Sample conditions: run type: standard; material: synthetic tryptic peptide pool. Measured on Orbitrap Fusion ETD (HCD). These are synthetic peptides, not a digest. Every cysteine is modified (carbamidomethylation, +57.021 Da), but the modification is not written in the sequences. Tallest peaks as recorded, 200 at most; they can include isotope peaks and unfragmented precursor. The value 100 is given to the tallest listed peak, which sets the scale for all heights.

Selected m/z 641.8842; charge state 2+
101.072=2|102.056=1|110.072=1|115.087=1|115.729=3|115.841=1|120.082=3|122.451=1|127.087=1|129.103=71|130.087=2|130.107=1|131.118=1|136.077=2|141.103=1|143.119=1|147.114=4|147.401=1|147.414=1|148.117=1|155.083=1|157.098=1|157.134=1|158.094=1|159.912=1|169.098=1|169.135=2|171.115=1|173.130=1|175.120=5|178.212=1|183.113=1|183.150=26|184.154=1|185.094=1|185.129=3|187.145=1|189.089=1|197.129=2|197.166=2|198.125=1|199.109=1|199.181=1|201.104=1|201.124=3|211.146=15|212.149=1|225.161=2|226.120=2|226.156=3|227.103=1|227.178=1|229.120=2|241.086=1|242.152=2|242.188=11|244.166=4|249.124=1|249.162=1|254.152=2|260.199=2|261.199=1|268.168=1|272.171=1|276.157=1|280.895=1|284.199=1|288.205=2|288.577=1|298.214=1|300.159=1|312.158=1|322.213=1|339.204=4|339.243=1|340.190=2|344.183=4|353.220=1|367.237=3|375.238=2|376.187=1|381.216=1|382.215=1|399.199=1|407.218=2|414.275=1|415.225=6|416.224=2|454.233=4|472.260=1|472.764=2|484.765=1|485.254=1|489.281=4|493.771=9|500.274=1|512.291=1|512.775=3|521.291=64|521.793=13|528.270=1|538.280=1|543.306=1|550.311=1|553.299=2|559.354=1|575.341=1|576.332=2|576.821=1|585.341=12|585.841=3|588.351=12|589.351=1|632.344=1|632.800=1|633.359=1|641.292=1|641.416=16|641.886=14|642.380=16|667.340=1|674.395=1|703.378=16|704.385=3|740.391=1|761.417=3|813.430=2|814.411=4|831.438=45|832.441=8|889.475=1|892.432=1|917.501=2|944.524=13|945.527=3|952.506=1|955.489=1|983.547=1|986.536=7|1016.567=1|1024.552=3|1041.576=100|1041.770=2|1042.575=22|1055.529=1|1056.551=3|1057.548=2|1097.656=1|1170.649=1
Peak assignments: 175.120 [y1+ +R], 288.205 [y2+ +L], 375.238 [y3+ +S], 489.281 [y4+ +N], 588.351 [y5+ +V], 703.378 [y6+ +D], 831.438 [y7+ +Q], 944.524 [y8+ +I], 472.764 [y8++], 1041.576 [y9+ +P], 521.291 [y9++], 585.341 [y10++ +K], 242.188 [b2+ +LK], 339.243 [b3+ +P], 158.094 [y1-NH3+], 472.260 [y4-NH3+], 813.430 [y7-H2O+], 814.411 [y7-NH3+], 407.218 [y7-H2O++], 1024.552 [y9-NH3+], 512.291 [y9-H2O++], 512.775 [y9-NH3++], 576.332 [y10-H2O++], 576.821 [y10-NH3++], 225.161 [b2-NH3+], 322.213 [b3-NH3+], 339.204 [b6-H2O++], 641.886 [precursor++], 173.130 [internal SL-CO], 183.113 [internal SL-H2O], 183.150 [internal PI-CO], 201.124 [internal SL], 211.146 [internal PI], 226.156 [internal KP], 242.152 [internal IQ], 454.233 [internal PIQD], 553.299 [internal PIQDV], 667.340 [internal PIQDVN], 101.072 [imm Q], 184.154 [internal PI-CO M+1], 212.149 [internal PI M+1], 521.793 [y9++ M+1], 585.841 [y10++ M+1], 589.351 [y5+ M+1], 642.380 [precursor++ M+1], 704.385 [y6+ M+1], 832.441 [y7+ M+1], 945.527 [y8+ M+1], 1042.575 [y9+ M+1]
Proposed peptide: LKPIQDVNSLR
How sure: very high, 99%
Next best: none in contention
PTMs: none
Chemical formula: C56H99N17O17
Error: +10.4 ppm
Bond coverage: 10 of 10
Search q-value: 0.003
Precursor neutral mass: 1281.754 Da